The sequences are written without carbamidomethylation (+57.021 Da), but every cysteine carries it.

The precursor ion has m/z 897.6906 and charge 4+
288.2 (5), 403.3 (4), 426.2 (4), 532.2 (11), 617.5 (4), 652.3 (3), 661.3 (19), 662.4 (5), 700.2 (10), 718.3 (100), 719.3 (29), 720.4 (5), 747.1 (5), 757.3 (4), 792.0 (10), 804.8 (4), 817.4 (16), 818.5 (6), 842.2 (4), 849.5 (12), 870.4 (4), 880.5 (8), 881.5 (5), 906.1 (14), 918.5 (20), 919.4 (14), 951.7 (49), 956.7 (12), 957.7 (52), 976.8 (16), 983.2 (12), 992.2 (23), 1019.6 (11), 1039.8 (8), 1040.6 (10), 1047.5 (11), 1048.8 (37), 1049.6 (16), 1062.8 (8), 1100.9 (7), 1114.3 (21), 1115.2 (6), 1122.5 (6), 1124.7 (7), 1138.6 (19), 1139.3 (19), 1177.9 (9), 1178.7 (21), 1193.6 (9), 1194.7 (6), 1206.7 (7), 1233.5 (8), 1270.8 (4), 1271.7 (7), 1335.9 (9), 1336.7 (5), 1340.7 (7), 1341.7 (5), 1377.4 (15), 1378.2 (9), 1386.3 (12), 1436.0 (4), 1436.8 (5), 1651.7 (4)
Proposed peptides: unknown
Observed mass: 3586.733 Da

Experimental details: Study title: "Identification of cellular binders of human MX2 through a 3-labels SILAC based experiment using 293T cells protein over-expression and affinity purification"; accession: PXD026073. Organism(s): Homo sapiens. Sample details: strain: 293T; material: cell lysate; extract: streptavidin affinity purification. Digestion enzyme: trypsin. The data come from LTQ Orbitrap Velos. Fragment m/z values are accurate only to about 0.5.